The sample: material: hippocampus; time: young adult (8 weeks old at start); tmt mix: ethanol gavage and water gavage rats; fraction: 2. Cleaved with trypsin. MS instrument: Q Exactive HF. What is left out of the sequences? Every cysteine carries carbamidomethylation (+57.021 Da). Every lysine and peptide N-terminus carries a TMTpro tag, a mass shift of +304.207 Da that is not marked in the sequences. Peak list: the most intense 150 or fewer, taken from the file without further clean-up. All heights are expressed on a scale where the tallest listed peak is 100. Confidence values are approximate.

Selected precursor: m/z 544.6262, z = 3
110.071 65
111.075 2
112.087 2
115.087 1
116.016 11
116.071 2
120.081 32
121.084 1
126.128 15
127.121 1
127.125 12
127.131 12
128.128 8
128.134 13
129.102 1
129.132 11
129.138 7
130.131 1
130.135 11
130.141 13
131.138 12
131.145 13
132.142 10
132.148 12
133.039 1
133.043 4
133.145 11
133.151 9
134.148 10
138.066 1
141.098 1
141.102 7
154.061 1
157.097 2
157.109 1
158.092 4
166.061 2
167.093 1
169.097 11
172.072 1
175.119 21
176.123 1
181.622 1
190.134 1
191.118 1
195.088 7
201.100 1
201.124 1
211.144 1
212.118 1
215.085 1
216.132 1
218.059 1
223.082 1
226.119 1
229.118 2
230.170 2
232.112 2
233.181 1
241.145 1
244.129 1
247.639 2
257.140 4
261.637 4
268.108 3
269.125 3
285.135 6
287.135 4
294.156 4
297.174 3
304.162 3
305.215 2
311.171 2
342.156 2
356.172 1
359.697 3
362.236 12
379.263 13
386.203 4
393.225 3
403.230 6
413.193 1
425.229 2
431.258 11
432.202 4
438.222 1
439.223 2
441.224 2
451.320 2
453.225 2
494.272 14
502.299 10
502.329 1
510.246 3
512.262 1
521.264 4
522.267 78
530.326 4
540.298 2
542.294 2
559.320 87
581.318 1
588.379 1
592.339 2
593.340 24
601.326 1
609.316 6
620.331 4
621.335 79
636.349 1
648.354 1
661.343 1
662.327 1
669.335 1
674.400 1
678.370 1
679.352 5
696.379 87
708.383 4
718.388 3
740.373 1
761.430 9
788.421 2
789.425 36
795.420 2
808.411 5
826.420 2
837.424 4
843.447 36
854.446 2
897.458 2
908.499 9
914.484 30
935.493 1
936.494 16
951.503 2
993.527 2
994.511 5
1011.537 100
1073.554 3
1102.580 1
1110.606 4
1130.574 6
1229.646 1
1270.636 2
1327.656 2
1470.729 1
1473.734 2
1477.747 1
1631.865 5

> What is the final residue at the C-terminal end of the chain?
Residue: arginine (R).

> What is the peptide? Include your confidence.
  GCVPAFHGVVER	almost certain, 99%

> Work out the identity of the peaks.
mz,ion
175.119,y1
304.162,y2
403.230,y3
502.299,y4
559.320,y5
696.379,y6
843.447,y7
914.484,y8
1011.537,y9
1110.606,y10
1270.636,y11
362.236,b1
522.267,b2
621.335,b3
718.388,b4
789.425,b5
936.494,b6
1073.554,b7
1130.574,b8
1229.646,b9
157.109,y1-H2O
158.092,y1-NH3
287.135,y2-NH3
386.203,y3-NH3
542.294,y5-NH3
678.370,y6-H2O
679.352,y6-NH3
826.420,y7-NH3
897.458,y8-NH3
993.527,y9-H2O
994.511,y9-NH3
494.272,a2
593.340,a3
761.430,a5
908.499,a6
1102.580,a8
1631.865,parent
129.102,int(GV-CO)
141.102,int(PA-CO)
157.097,int(GV)
167.093,int(HG-CO)
169.097,int(PA)
195.088,int(HG)
201.124,int(VE-CO)
229.118,int(VE)
257.140,int(FH-CO)
285.135,int(FH)
294.156,int(HGV)
342.156,int(FHG)
356.172,int(AFH)
393.225,int(HGVV)
413.193,int(AFHG)
441.224,int(FHGV)
453.225,int(PAFH)
510.246,int(PAFHG)
609.316,int(PAFHGV)
110.071,immonium H
112.087,immonium R-NH3
120.081,immonium F
133.043,immonium C(cam)
305.215,whole tag
126.128,reporter
127.121,reporter
127.125,reporter
127.131,reporter
128.128,reporter
128.134,reporter
129.132,reporter
129.138,reporter
130.131,reporter
130.135,reporter
130.141,reporter
131.138,reporter
131.145,reporter
132.142,reporter
132.148,reporter
133.145,reporter
133.151,reporter
134.148,reporter
111.075,immonium H isotope
121.084,immonium F isotope
176.123,y1 isotope

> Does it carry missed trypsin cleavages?
Missed sites: 0.